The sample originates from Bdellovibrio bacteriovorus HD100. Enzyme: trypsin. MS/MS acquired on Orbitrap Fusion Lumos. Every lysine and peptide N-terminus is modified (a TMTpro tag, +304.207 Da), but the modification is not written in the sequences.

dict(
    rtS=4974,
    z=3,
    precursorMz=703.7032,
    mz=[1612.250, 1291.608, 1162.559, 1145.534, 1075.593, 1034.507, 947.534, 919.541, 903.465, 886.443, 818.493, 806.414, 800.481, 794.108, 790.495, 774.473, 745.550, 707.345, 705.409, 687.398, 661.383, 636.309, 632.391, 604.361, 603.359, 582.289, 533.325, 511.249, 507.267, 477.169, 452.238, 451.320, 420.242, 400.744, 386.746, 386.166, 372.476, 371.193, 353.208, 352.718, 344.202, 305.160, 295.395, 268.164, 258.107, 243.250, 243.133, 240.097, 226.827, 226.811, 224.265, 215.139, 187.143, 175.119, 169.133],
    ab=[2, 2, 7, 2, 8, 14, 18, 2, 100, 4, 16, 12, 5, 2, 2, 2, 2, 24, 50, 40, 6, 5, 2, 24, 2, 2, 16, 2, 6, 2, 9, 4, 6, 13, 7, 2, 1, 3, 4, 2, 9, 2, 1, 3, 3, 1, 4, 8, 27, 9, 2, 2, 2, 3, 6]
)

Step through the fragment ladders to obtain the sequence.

The precursor at m/z 703.7032, charge 3+, has a neutral mass of 2108.088 Da.

The y-ion series, read from the C-terminus, with a start of 19.018 (water plus a proton):
y1 175.119: +156.101 = R
y(n) 507.267: +332.148 = an unresolved gap
y(n) 636.309: +129.042 = E
y(n) 707.345: +71.036 = A
y(n) 806.414: +99.069 = V
y(n) 903.465: +97.051 = P
y(n) 1034.507: +131.042 = M
y(n) 1162.559: +128.052 = Q
y(n) 1291.608: +129.049 = E
Last y ion to whole peptide (MH+): 817.49 = an unresolved gap

The b series is read from the N-terminus and starts from a proton (1.007):
b1 420.242: +419.235 = D with the terminal +304.21
b2 533.325: +113.083 = L/I
b3 604.361: +71.036 = A
b4 705.409: +101.048 = T
b5 818.493: +113.084 = L/I
b6 947.534: +129.041 = E
b7 1075.593: +128.059 = Q

These singly charged ions give only part of the sequence: DLATLEQMPVAE(332.148 Da)R. Leu and Ile weigh the same, so both are written L.

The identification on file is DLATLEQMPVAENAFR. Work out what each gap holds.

The gap of 332.148 is NAF, calculated 332.148.
Whole peptide: calculated 2108.090 Da, measured 2108.088.

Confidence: high
Peak identities:
y1	175.12
y4	507.27
y5	636.31
y6	707.35
y7	806.41
y8	903.47
y8^2	452.24
y9	1034.51
y10	1162.56
y11	1291.61
b1	420.24
b2	533.33
b3	604.36
b4	705.41
b5	818.49
b6	947.53
b7	1075.59
y2-NH3	305.16
y8-NH3	886.44
y10-NH3	1145.53
b4-H2O	687.40
b5-H2O	800.48
a5	790.50
a6	919.54
internal TL-CO	187.14
internal TL	215.14
internal EQ-H2O	240.10
internal LE	243.13
internal EQ	258.11
internal PVA	268.16
internal LEQ	371.19
internal AENA	386.17
internal PVAEN	511.25
internal PVAENA	582.29